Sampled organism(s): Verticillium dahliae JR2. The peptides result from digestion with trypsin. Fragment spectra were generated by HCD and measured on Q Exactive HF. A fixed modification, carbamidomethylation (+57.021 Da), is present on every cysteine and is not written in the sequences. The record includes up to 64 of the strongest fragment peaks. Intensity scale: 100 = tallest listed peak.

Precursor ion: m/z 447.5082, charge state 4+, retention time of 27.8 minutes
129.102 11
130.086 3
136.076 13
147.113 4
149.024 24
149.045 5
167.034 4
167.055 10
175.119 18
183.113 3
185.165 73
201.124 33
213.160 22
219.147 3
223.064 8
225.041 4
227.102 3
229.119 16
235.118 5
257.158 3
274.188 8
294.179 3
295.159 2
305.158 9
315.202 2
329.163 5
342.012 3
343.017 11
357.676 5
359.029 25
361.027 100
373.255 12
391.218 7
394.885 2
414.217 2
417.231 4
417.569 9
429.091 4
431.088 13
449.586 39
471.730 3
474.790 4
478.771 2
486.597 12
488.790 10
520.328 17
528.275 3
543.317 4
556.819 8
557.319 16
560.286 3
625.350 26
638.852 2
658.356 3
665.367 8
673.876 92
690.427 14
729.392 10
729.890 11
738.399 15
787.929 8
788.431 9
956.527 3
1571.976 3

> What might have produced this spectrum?
VIVEPHRHEGIFVVR (very high)

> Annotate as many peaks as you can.
175.12 y1; 274.19 y2; 373.26 y3; 520.33 y4; 690.43 y6; 956.53 y8; 478.77 y8²⁺; 556.82 y9²⁺; 625.35 y10²⁺; 417.23 y10³⁺; 673.88 y11²⁺; 449.59 y11³⁺; 738.40 y12²⁺; 787.93 y13²⁺; 213.16 b2; 257.16 y2-NH3; 665.37 y11-NH3²⁺; 729.39 y12-H2O²⁺; 729.89 y12-NH3²⁺; 185.17 a2; 201.12 int(VE-CO); 227.10 int(EP); 229.12 int(VE); 235.12 int(PH); 391.22 int(PHR); 528.28 int(PHRH); 788.43 y13²⁺ iso1

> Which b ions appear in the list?
b2.

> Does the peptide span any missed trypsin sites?
1 missed, following R7.

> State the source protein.
rRNA 2'-O-methyltransferase fibrillarin (BJF96_g9615, A0A2J8FH27), residues 84 to 98.